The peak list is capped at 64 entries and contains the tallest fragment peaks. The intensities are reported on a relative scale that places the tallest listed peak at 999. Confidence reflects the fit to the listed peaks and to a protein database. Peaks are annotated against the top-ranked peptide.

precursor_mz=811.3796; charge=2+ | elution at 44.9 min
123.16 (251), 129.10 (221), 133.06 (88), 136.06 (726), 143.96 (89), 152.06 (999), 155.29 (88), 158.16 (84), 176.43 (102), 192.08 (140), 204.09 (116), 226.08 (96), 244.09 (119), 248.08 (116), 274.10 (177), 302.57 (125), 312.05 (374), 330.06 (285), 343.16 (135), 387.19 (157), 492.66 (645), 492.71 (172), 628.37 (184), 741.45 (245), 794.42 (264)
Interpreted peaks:
mz,ion
133.06,y1 +N
274.10,b3 +GDT
387.19,b4 +L
628.37,b6 +KI
741.45,b7 +L
244.09,y2-NH3
Leading candidate: GDTLKILNM[+15.9949]EDDQN [0.90]
Calculated monoisotopic mass: 1620.7301 Da | Bond coverage: 5 of 13 | Observed mass: 1620.745 Da | Residues the ladder does not order: G1-T3, K5-I6, N8-Q13

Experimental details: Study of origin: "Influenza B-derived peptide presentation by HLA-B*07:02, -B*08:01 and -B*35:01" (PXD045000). Sample species: Homo sapiens. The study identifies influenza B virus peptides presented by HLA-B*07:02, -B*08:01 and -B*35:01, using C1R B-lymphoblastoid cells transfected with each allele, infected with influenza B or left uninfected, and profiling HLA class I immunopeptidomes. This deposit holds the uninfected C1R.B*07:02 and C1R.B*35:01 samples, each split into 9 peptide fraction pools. Conditions of this sample: strain: C1R.B*35:01; material: B-lymphoblastoid cells; genotype: transfected with HLA-B*35:01; treatment: uninfected; extract: HLA class I peptides immunopurified with W6/32 antibody; fraction: pool 1. Note that the peptides were measured with no protease digestion. Instrument used: Q Exactive.